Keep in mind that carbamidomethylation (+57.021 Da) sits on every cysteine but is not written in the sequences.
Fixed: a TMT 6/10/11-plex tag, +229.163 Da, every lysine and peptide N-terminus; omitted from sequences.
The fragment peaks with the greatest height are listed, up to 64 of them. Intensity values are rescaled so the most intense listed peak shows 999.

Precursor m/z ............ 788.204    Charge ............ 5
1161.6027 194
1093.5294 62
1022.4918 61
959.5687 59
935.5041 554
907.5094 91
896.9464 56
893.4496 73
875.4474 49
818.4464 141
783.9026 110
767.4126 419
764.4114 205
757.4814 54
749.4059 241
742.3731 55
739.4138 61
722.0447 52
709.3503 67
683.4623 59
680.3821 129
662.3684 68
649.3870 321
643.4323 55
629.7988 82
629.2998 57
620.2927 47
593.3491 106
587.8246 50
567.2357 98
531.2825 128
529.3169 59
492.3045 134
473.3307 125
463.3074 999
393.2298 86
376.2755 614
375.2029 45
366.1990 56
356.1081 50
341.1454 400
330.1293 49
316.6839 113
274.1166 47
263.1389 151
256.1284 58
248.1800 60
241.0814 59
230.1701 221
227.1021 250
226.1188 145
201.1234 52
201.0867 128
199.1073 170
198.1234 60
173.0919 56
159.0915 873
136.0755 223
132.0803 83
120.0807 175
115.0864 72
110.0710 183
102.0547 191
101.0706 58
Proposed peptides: {"YVTSSPAPEPQDPSVYFVHSILTVAEEDWSK": "90%"}
PTMs: only the fixed ones
Molecular formula: C175[13C]8H272N38[15N]2O56
Explained intensity: 82%
Bonds covered: 14 of 30
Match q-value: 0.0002
Observed mass: 3935.984 Da
Labelled peaks:
1161.6027 194 "b9"
1093.5294 62 "y7"
1022.4918 61 "y6"
959.5687 59 "?"
935.5041 554 "b7"
907.5094 91 "a7"
896.9464 56 "?"
893.4496 73 "y5"
875.4474 49 "y5-H2O"
818.4464 141 "?"
783.9026 110 "?"
767.4126 419 "b5"
764.4114 205 "y4"
757.4814 54 "?"
749.4059 241 "b5-H2O"
742.3731 55 "?"
739.4138 61 "a5"
722.0447 52 "?"
709.3503 67 "?"
683.4623 59 "?"
680.3821 129 "b4"
662.3684 68 "b4-H2O"
649.3870 321 "y3"
643.4323 55 "?"
629.7988 82 "?"
629.2998 57 "?"
620.2927 47 "?"
593.3491 106 "b3"
587.8246 50 "?"
567.2357 98 "?"
531.2825 128 "?"
529.3169 59 "?"
492.3045 134 "b2"
473.3307 125 "?"
463.3074 999 "y2"
393.2298 86 "b1"
376.2755 614 "y1"
375.2029 45 "?"
366.1990 56 "?"
356.1081 50 "?"
341.1454 400 "internal-PQD"
330.1293 49 "internal-AEE"
316.6839 113 "y3-NH3++"
274.1166 47 "internal-WS"
263.1389 151 "internal-VY"
256.1284 58 "internal-SPA"
248.1800 60 "?"
241.0814 59 "?"
230.1701 221 "whole tag"
227.1021 250 "internal-PE"
226.1188 145 "internal-PQ"
201.1234 52 "internal-VT"
201.0867 128 "internal-AE"
199.1073 170 "internal-PE-CO"
198.1234 60 "internal-PQ-CO"
173.0919 56 "internal-AE-CO"
159.0915 873 "imm W"
136.0755 223 "imm Y"
132.0803 83 "?"
120.0807 175 "imm F"
115.0864 72 "?"
110.0710 183 "imm H"
102.0547 191 "imm E"
101.0706 58 "imm Q"

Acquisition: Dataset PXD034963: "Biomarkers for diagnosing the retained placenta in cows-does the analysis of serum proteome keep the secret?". Source organism: Bos taurus. Experimental condition: material: serum; time: 12-24 h after calving; mixed groups: retained placenta and physiologic puerperium samples plus pooled internal standard. The digestion used trypsin. The instrument in this experiment was Q Exactive.